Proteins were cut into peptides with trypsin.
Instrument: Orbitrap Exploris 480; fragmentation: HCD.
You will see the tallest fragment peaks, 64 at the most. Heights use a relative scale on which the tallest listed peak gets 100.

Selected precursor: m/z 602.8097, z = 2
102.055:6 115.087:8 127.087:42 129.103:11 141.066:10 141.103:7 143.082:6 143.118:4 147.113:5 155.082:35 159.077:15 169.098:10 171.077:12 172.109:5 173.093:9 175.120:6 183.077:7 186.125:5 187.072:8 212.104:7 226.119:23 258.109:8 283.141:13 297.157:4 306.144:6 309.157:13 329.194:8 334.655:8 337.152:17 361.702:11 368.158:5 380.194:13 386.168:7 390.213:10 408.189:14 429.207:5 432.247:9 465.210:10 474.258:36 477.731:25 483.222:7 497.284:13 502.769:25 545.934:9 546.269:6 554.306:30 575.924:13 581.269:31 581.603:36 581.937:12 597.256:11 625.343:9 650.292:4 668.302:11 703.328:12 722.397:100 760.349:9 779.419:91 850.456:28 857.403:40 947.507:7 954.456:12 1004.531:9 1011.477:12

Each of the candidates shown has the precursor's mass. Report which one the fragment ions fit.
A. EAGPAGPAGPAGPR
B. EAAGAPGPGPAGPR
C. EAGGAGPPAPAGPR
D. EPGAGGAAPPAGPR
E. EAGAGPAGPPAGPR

A, peptide EAGPAGPAGPAGPR. In terms of matched b and y ions, the counts are 16 for A, 6 for B, 9 for C, 4 for D and 12 for E.

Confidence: secure
Assignments:
- y1, 175.120
- y3, 329.194
- y5, 497.284
- y6, 554.306
- y7, 625.343
- y8, 722.397
- y8^2, 361.702
- y9, 779.419
- y9^2, 390.213
- y10, 850.456
- y11, 947.507
- y11^2, 474.258
- y12, 1004.531
- y12^2, 502.769
- b3, 258.109
- b6, 483.222
- b2-H2O, 183.077
- b4-H2O, 337.152
- b5-H2O, 408.189
- b6-H2O, 465.210
- a1, 102.055
- a2, 173.093
- int(GP-CO), 127.087
- int(PA-CO), 141.103
- int(GP), 155.082
- int(PA), 169.098
- int(AGP), 226.119
- int(GPAG), 283.141
- int(AGPA), 297.157